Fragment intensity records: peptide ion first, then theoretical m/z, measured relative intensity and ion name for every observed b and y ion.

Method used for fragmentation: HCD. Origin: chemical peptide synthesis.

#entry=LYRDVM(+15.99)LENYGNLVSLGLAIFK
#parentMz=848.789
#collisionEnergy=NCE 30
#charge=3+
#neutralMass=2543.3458
1) 147.1128   16% (y1+)
2) 294.1812   25% (y2+)
3) 381.2496   3% (y7++)
4) 397.6969   4% (b6++)
5) 407.2653   13% (y3+)
6) 454.2390   5% (b7++)
7) 478.3024   16% (y4+)
8) 575.7817   9% (b9++)
9) 591.3865   4% (y5+)
10) 647.3511   6% (b5+)
11) 648.4079   30% (y6+)
12) 657.3134   15% (b10++)
13) 742.8456   6% (b12++)
14) 761.4920   14% (y7+)
15) 794.3865   25% (b6+)
16) 799.3876   33% (b13++)
17) 848.5240   100% (y8+)
18) 907.4706   20% (b7+)
19) 947.5924   52% (y9+)
20) 1036.5132   25% (b8+)
21) 1150.5562   23% (b9+)
22) 1174.7194   5% (y11+)
23) 1231.7408   18% (y12+)
24) 1313.6195   4% (b10+)
25) 1484.6838   6% (b12+)

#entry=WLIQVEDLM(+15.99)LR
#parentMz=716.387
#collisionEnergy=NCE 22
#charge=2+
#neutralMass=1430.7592
1) 175.1190   6% (y1+)
2) 288.2030   7% (y2+)
3) 300.1707   100% (b2+)
4) 413.2547   37% (b3+)
5) 435.2384   10% (y3+)
6) 510.2632   8% (y8++)
7) 541.3133   23% (b4+)
8) 548.3225   10% (y4+)
9) 566.8052   57% (y9++)
10) 623.3472   8% (y10++)
11) 640.3817   30% (b5+)
12) 663.3494   19% (y5+)
13) 769.4243   8% (b6+)
14) 792.3920   72% (y6+)
15) 884.4512   5% (b7+)
16) 891.4604   56% (y7+)
17) 997.5353   3% (b8+)
18) 1019.5190   71% (y8+)
19) 1132.6030   60% (y9+)
20) 1144.5707   2% (b9+)
21) 1245.6871   5% (y10+)
22) 1257.6548   2% (b10+)

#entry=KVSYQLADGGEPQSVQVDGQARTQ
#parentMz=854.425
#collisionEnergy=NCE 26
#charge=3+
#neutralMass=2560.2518
1) 147.0764   49% (y1+)
2) 248.1241   10% (y2+)
3) 404.2252   18% (y3+)
4) 475.2623   14% (y4+)
5) 501.7518   9% (y9++)
6) 594.8020   7% (y11++)
7) 603.3209   16% (y5+)
8) 606.3246   12% (b5+)
9) 623.3091   9% (b12++)
10) 660.3423   53% (y6+)
11) 687.3384   8% (b13++)
12) 707.3577   100% (y13++)
13) 719.4086   18% (b6+)
14) 771.8790   10% (y14++)
15) 775.3693   96% (y7+)
16) 790.4457   19% (b7+)
17) 844.4179   9% (b16++)
18) 874.4377   63% (y8+)
19) 905.4727   14% (b8+)
20) 1002.4963   81% (y9+)
21) 1101.5647   24% (y10+)
22) 1148.5582   91% (b11+)
23) 1188.5967   19% (y11+)
24) 1208.0986   14% (b23++)

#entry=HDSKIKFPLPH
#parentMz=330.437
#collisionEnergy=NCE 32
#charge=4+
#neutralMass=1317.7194
1) 156.0768   100% (y1+)
2) 232.1368   10% (y4++)
3) 253.0931   73% (b2+)
4) 253.1295   83% (y2+)
5) 286.1607   1% (b7+++)
6) 291.1557   2% (b5++)
7) 327.2078   3% (y8+++)
8) 340.1252   8% (b3+)
9) 355.2032   11% (b6++)
10) 366.2136   6% (y3+)
11) 369.7185   1% (y6++)
12) 428.7374   13% (b7++)
13) 463.2664   9% (y4+)
14) 468.2201   8% (b4+)
15) 477.2638   1% (b8++)
16) 581.3042   4% (b5+)
17) 610.3348   2% (y5+)

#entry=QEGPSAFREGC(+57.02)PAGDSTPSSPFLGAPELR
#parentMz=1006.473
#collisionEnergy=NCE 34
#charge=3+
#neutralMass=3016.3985
1) 175.1190   19% (y1+)
2) 258.1085   19% (b2+)
3) 288.2030   39% (y2+)
4) 315.1299   9% (b3+)
5) 417.2456   3% (y3+)
6) 500.2847   12% (y9++)
7) 514.2984   40% (y4+)
8) 530.2463   3% (b10++)
9) 543.8007   4% (y10++)
10) 570.2518   1% (b6+)
11) 585.3355   12% (y5+)
12) 610.2617   2% (b11++)
13) 635.8431   9% (y12++)
14) 642.3569   68% (y6+)
15) 658.7880   1% (b12++)
16) 686.3670   1% (y13++)
17) 694.3066   2% (b13++)
18) 722.8173   2% (b14++)
19) 755.4410   33% (y7+)
20) 780.3308   2% (b15++)
21) 823.8468   1% (b16++)
22) 873.4213   2% (b8+)
23) 902.5094   15% (y8+)
24) 999.5622   72% (y9+)
25) 1002.4639   2% (b9+)
26) 1059.4854   4% (b10+)
27) 1086.5942   16% (y10+)
28) 1151.0500   1% (y22++)
29) 1173.6262   16% (y11+)
30) 1188.5317   1% (b23++)
31) 1219.5160   9% (b11+)
32) 1224.5842   3% (y23++)
33) 1260.1028   2% (y24++)
34) 1270.6790   100% (y12+)
35) 1380.6559   13% (y27++)
36) 1387.6060   3% (b13+)
37) 1444.6274   3% (b14+)
38) 1445.1772   1% (y28++)
39) 1458.7587   10% (y14+)
40) 1559.6543   6% (b15+)
41) 1573.7856   3% (y15+)
42) 1630.8071   5% (y16+)
43) 1646.6864   1% (b16+)
44) 1747.7340   3% (b17+)
45) 1798.8970   1% (y18+)

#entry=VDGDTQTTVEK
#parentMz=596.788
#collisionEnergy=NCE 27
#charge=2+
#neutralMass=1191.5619
1) 147.1128   14% (y1+)
2) 215.1026   91% (b2+)
3) 272.1241   13% (b3+)
4) 276.1554   20% (y2+)
5) 289.1632   3% (y5++)
6) 353.1925   1% (y6++)
7) 375.2238   12% (y3+)
8) 387.1510   18% (b4+)
9) 403.7163   5% (y7++)
10) 461.2298   1% (y8++)
11) 476.2715   17% (y4+)
12) 488.1987   5% (b5+)
13) 489.7405   3% (y9++)
14) 547.2540   10% (y10++)
15) 577.3192   32% (y5+)
16) 616.2573   4% (b6+)
17) 705.3777   24% (y6+)
18) 717.3050   1% (b7+)
19) 806.4254   42% (y7+)
20) 818.3527   2% (b8+)
21) 917.4211   1% (b9+)
22) 921.4524   11% (y8+)
23) 978.4738   100% (y9+)
24) 1046.4636   1% (b10+)
25) 1093.5007   69% (y10+)

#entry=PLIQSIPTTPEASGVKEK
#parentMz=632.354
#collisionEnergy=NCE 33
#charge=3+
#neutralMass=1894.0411
1) 147.1128   23% (y1+)
2) 211.1441   55% (b2+)
3) 276.1554   5% (y2+)
4) 324.1898   6% (y6++)
5) 324.2282   24% (b3+)
6) 404.2504   15% (y3+)
7) 452.2867   31% (b4+)
8) 472.7560   100% (y9++)
9) 523.2798   12% (y10++)
10) 539.3188   36% (b5+)
11) 560.3402   11% (y5+)
12) 622.3301   24% (y12++)
13) 647.3723   22% (y6+)
14) 652.4028   33% (b6+)
15) 718.4094   42% (y7+)
16) 847.4520   26% (y8+)
17) 944.5048   78% (y9+)
18) 1045.5524   9% (y10+)
19) 1243.6528   15% (y12+)

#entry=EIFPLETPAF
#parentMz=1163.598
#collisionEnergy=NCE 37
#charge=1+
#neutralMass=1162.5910
1) 166.0863   13% (y1+)
2) 237.1234   22% (y2+)
3) 243.1339   93% (b2+)
4) 334.1761   100% (y3+)
5) 390.2024   11% (b3+)
6) 435.2238   30% (y4+)
7) 487.2551   53% (b4+)

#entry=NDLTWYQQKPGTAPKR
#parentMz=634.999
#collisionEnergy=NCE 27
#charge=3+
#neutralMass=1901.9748
1) 175.1190   9% (y1+)
2) 230.0771   37% (b2+)
3) 343.1612   30% (b3+)
4) 363.7165   9% (y7++)
5) 400.2667   3% (y3+)
6) 427.7640   8% (y8++)
7) 444.2089   17% (b4+)
8) 471.3038   2% (y4+)
9) 491.7932   5% (y9++)
10) 555.8226   10% (y10++)
11) 572.3515   2% (y5+)
12) 630.2882   3% (b5+)
13) 637.3542   53% (y11++)
14) 726.4257   47% (y7+)
15) 730.3939   67% (y12++)
16) 780.9177   100% (y13++)
17) 837.4597   40% (y14++)
18) 854.5207   5% (y8+)
19) 894.9732   9% (y15++)
20) 982.5792   4% (y9+)
21) 1110.6378   2% (y10+)

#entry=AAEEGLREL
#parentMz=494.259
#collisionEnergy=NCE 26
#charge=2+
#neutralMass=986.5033
1) 132.1019   7% (y1+)
2) 143.0815   68% (b2+)
3) 261.1445   3% (y2+)
4) 272.1241   26% (b3+)
5) 294.1792   5% (y5++)
6) 358.7005   2% (y6++)
7) 364.1903   1% (b7++)
8) 401.1667   12% (b4+)
9) 417.2456   33% (y3+)
10) 423.2218   16% (y7++)
11) 428.7116   4% (b8++)
12) 458.1881   3% (b5+)
13) 458.7404   11% (y8++)
14) 530.3297   14% (y4+)
15) 571.2722   2% (b6+)
16) 587.3511   100% (y5+)
17) 716.3937   82% (y6+)
18) 727.3734   8% (b7+)
19) 845.4363   69% (y7+)
20) 856.4159   6% (b8+)
21) 916.4734   10% (y8+)

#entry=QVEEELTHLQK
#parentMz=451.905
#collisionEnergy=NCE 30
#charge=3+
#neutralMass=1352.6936
1) 138.0893   8% (y2++)
2) 147.1128   69% (y1+)
3) 228.1343   10% (b2+)
4) 263.1608   35% (y4++)
5) 275.1714   33% (y2+)
6) 313.6847   35% (y5++)
7) 370.2267   35% (y6++)
8) 388.2554   59% (y3+)
9) 434.7480   20% (y7++)
10) 499.2693   31% (y8++)
11) 525.3143   80% (y4+)
12) 540.2720   4% (b9++)
13) 563.7906   37% (y9++)
14) 604.3013   16% (b10++)
15) 626.3621   100% (y5+)
16) 739.4461   43% (y6+)
17) 868.4887   26% (y7+)
18) 997.5313   11% (y8+)

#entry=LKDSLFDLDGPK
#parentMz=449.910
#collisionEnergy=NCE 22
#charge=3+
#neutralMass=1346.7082
1) 147.1128   1% (y1+)
2) 208.6106   1% (y4++)
3) 242.1863   3% (b2+)
4) 244.1656   2% (y2+)
5) 279.1683   6% (b5++)
6) 301.1870   19% (y3+)
7) 322.6661   6% (y6++)
8) 352.7025   5% (b6++)
9) 357.2133   2% (b3+)
10) 396.2003   37% (y7++)
11) 410.2160   14% (b7++)
12) 416.2140   26% (y4+)
13) 444.2453   10% (b4+)
14) 466.7580   1% (b8++)
15) 524.2715   2% (b9++)
16) 529.2980   32% (y5+)
17) 553.7719   1% (y10++)
18) 557.3293   39% (b5+)
19) 617.8193   12% (y11++)
20) 644.3250   100% (y6+)
21) 704.3978   5% (b6+)
22) 791.3934   31% (y7+)
23) 819.4247   11% (b7+)
24) 904.4775   1% (y8+)
25) 991.5095   1% (y9+)
26) 1106.5364   1% (y10+)